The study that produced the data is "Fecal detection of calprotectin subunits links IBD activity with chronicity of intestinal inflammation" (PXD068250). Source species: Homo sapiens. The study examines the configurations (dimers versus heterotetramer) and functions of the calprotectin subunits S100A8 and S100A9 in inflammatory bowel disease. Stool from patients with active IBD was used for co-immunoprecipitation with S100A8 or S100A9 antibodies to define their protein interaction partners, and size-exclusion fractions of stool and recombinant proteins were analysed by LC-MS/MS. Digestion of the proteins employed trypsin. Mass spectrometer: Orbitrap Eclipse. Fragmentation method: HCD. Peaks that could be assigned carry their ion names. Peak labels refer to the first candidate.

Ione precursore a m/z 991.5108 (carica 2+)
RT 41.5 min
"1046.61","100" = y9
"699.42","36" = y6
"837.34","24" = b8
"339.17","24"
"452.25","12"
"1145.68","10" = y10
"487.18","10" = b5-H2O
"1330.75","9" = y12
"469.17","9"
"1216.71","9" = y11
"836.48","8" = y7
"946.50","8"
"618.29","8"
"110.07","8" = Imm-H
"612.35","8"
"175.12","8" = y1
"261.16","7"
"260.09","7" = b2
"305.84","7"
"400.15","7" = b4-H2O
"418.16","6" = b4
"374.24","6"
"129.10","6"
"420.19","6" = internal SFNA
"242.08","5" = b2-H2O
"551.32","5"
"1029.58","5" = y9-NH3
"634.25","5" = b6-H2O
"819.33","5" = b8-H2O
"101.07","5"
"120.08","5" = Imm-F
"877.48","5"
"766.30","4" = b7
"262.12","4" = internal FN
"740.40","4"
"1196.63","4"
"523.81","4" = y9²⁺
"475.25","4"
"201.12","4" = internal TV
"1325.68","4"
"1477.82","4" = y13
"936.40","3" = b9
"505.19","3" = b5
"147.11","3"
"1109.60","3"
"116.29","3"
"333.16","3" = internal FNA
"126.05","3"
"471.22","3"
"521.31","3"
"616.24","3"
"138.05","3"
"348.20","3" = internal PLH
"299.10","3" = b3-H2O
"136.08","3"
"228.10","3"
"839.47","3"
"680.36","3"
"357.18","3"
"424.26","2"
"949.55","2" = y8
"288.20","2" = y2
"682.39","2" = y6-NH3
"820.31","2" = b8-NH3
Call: (cam)-DSGTSFNAVPLHPNTVLR - 60% or D(cam)SGTSFNAVPLHPNTVLR - 10% or anything else - 30%
The peaks do not settle the modification site.